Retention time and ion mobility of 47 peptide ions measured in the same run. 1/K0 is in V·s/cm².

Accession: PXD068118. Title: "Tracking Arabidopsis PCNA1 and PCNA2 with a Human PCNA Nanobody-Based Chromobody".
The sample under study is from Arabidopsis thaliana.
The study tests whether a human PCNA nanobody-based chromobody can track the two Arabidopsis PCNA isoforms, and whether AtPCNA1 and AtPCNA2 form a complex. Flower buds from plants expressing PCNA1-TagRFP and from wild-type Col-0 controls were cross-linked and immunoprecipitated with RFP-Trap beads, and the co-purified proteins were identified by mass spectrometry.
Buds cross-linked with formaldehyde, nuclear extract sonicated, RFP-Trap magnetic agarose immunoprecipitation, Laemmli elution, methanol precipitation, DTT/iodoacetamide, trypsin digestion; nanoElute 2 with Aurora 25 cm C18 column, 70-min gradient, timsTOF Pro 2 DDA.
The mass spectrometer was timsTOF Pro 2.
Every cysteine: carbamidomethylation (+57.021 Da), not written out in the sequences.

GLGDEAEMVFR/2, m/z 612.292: 51.5 min, 1/K0 0.918
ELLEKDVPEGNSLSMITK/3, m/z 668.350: 48.7 min, 1/K0 0.867
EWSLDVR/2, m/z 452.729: 39.4 min, 1/K0 0.830
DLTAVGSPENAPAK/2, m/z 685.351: 21.7 min, 1/K0 0.958
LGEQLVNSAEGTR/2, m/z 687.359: 26.0 min, 1/K0 0.953
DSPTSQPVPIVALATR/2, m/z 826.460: 60.4 min, 1/K0 1.056
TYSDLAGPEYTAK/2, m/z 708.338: 24.2 min, 1/K0 0.978
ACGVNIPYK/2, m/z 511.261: 25.8 min, 1/K0 0.831
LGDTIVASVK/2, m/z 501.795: 30.2 min, 1/K0 0.842
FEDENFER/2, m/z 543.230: 19.4 min, 1/K0 0.855
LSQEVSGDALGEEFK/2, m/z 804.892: 38.5 min, 1/K0 1.039
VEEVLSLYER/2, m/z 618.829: 44.8 min, 1/K0 0.925
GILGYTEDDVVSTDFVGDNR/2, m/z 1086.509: 62.9 min, 1/K0 1.206
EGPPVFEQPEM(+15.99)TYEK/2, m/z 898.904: 35.0 min, 1/K0 1.074
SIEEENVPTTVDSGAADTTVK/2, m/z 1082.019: 30.7 min, 1/K0 1.211
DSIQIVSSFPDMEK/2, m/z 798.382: 59.6 min, 1/K0 1.044
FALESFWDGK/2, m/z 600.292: 66.6 min, 1/K0 0.906
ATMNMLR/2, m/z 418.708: 23.9 min, 1/K0 0.765
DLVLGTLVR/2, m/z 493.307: 59.4 min, 1/K0 0.858
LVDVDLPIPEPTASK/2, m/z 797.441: 64.3 min, 1/K0 1.046
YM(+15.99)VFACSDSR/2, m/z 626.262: 22.9 min, 1/K0 0.908
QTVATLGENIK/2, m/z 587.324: 26.3 min, 1/K0 0.899
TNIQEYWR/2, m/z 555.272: 33.2 min, 1/K0 0.868
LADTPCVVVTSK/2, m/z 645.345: 28.7 min, 1/K0 0.927
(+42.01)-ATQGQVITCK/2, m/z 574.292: 18.9 min, 1/K0 0.892
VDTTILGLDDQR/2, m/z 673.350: 44.6 min, 1/K0 0.974
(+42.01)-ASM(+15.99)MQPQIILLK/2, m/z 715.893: 68.8 min, 1/K0 1.028
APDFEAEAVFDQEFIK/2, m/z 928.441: 70.0 min, 1/K0 1.122
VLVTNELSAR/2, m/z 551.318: 29.6 min, 1/K0 0.881
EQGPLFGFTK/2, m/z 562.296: 49.2 min, 1/K0 0.883
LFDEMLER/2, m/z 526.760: 46.6 min, 1/K0 0.856
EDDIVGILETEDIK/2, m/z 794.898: 66.7 min, 1/K0 1.044
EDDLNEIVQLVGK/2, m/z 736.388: 68.7 min, 1/K0 1.016
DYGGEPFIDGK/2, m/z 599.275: 32.6 min, 1/K0 0.863
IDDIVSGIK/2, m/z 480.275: 34.0 min, 1/K0 0.801
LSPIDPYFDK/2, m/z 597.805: 48.2 min, 1/K0 0.904
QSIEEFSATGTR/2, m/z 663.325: 24.5 min, 1/K0 0.942
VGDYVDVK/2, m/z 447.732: 19.3 min, 1/K0 0.778
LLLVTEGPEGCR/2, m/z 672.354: 41.7 min, 1/K0 0.950
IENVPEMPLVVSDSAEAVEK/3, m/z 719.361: 63.9 min, 1/K0 0.884
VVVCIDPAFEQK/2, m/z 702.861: 48.1 min, 1/K0 0.997
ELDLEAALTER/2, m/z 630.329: 57.0 min, 1/K0 0.930
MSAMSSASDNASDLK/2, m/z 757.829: 19.2 min, 1/K0 1.003
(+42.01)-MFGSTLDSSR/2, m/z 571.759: 49.4 min, 1/K0 0.930
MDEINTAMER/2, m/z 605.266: 22.8 min, 1/K0 0.891
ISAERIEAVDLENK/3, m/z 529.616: 31.9 min, 1/K0 0.782
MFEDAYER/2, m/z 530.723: 22.3 min, 1/K0 0.864